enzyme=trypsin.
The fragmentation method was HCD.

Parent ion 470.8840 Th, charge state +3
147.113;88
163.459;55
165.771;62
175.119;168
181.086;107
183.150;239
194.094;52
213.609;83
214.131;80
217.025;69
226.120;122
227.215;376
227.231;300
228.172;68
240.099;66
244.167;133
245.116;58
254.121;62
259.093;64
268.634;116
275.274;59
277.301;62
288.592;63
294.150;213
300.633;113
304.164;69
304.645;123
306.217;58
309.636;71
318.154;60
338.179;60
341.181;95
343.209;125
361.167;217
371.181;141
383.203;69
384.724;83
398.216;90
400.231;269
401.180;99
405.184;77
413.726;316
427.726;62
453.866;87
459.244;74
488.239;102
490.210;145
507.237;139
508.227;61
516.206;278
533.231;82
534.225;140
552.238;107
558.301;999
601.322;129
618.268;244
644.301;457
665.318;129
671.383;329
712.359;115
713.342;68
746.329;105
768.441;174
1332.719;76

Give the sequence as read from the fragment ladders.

With a charge of 3+, the precursor at m/z 470.8840 amounts to 1409.630 Da as a neutral molecule.

y ladder from the C-terminus, baseline water + proton = 19.018:
y1 147.113: +128.095 = K
y2 294.150: +147.037 = M(+15.99)
y4 552.238: +258.088 = tentatively E + E
y5 665.318: +113.080 = L/I
Mass difference, last y ion to MH+: 745.32 = a gap, not read here

From a start of one proton (1.007), the b ions read from the N-terminal end:
b2 214.131: +213.124 = a gap that fits G + R, or N + V (order open)
b3 361.167: +147.036 = M(+15.99)
b4 490.210: +129.043 = E
b5 618.268: +128.058 = Q
b6 746.329: +128.061 = Q

What the steps support is {213.124}M(ox)EQQL{258.088}M(ox)K; they leave the rest open. I and L are not distinguished.

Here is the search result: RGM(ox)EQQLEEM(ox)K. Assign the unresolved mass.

RG accounts for the 213.124 gap (calc. 213.123).
EE accounts for the 258.088 gap (calc. 258.085).
Total: 1409.628 Da calculated, 1409.630 Da from the precursor.

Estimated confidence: near certain
Assigned peaks: y1 at 147.113, y2 at 294.150, y4 at 552.238, y5 at 665.318, b2 at 214.131, b3 at 361.167, b3^2 at 181.086, b4 at 490.210, b5 at 618.268, b5^2 at 309.636, b6 at 746.329, y3-18 at 405.184, y4-64 at 488.239, y4-18 at 534.225, y5-64 at 601.322, b5-18^2 at 300.633